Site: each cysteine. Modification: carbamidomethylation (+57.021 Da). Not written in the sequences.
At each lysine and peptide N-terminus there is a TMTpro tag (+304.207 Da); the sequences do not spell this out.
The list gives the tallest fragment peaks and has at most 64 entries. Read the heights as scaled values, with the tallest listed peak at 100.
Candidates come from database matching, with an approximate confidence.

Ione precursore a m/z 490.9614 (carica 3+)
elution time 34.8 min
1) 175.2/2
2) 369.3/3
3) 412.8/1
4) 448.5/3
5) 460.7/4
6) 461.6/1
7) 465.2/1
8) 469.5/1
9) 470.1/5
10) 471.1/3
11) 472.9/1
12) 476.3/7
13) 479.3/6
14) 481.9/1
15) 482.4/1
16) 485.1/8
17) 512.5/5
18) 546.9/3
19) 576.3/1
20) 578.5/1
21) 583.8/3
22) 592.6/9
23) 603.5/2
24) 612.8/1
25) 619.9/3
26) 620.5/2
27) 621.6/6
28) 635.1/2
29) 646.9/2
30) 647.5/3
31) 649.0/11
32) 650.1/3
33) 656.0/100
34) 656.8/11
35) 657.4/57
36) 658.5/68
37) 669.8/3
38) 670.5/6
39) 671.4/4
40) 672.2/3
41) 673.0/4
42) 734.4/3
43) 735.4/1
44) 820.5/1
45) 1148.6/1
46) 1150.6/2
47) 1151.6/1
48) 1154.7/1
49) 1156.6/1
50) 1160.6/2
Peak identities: 576.3 = y4 | 647.5 = y5 | 734.4 = y6 | 369.3 = b1²⁺ | 512.5 = b4²⁺ | 592.6 = b5²⁺ | 649.0 = b6²⁺ | 485.1 = p-H2O³⁺ | 735.4 = y6 M+1
Hits: {"KSAQCLR": "fairly confident"}
Modifications: only the fixed ones
Calculated monoisotopic mass: 1469.8634 Da
Matched intensity: 12%
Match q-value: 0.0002
Source protein: Antileukoproteinase (SLPI, P03973)
Residues: 39-45
Observed mass: 1469.862 Da

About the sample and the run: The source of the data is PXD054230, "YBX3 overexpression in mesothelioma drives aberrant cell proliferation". The sample under study is from Homo sapiens. The sample: material: cultured cells; mixed conditions: mesothelioma patient-derived cell lines 7T, 8T, 13T and healthy primary control cells. The digestion used trypsin. MS2 spectra: CID, acquired on Orbitrap Fusion Lumos. The fragment scans are low resolution (about ±0.5 m/z).